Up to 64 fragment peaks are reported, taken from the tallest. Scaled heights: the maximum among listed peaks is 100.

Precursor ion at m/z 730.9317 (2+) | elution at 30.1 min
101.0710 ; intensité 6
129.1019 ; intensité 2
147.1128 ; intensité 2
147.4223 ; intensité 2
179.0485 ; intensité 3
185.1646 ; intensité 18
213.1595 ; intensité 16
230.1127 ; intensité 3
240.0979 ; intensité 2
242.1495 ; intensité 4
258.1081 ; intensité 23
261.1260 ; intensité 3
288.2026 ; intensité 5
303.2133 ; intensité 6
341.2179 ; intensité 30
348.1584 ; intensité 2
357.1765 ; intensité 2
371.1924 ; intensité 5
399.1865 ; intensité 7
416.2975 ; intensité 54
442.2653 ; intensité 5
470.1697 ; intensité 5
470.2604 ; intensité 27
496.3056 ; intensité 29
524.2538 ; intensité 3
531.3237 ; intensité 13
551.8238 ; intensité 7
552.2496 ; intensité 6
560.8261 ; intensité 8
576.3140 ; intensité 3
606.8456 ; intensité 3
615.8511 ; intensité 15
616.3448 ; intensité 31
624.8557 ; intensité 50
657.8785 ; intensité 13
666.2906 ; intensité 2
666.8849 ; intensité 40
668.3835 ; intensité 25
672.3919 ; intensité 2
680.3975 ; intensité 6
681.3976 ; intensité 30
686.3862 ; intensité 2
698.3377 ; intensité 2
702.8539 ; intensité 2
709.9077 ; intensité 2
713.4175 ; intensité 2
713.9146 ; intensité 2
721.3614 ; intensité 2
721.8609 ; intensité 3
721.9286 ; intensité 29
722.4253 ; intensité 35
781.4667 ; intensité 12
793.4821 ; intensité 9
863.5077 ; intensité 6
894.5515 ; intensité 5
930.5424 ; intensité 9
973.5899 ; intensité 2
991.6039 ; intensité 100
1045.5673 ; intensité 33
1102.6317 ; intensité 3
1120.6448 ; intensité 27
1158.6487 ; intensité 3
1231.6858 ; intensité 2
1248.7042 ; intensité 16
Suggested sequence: VLQEPLLHDIRK
Confidence: firm
Other possibilities: none in contention
Chemical formula: C66H113N19O18; Monoisotopic mass: 1459.8511 Da; Error: -1.5 ppm; Intensity explained: 87%; Bonds covered: 11 of 11
Fragment annotation:
Imm-Q	101.0710
y1-H2O	129.1019
y1	147.1128
a2	185.1646
b2	213.1595
internal QE-CO	230.1127
internal QE-H2O	240.0979
internal LQ	242.1495
internal QE	258.1081
y2	303.2133
b3	341.2179
internal LQE	371.1924
y3	416.2975
a4	442.2653
b4	470.2604
y8 2+	496.3056
y4	531.3237
y9-H2O 2+	551.8238
y9 2+	560.8261
internal PLLHD	576.3140
y10-H2O 2+	615.8511
y10-NH3 2+	616.3448
y10 2+	624.8557
b11 2+	657.8785
y5	668.3835
y11-H2O 2+	672.3919
b6	680.3975
y11 2+	681.3976
precursor-H2O 2+	721.9286
precursor-NH3 2+	722.4253
y6	781.4667
b7	793.4821
y7	894.5515
b8	930.5424
y8-H2O	973.5899
y8	991.6039
b9	1045.5673
y9-H2O	1102.6317
y9	1120.6448
b10	1158.6487
y10-NH3	1231.6858
y10	1248.7042

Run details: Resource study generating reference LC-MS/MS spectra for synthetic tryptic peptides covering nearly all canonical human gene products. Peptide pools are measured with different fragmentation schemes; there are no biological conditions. Fragmentation | HCD. The peptides are synthetic standards.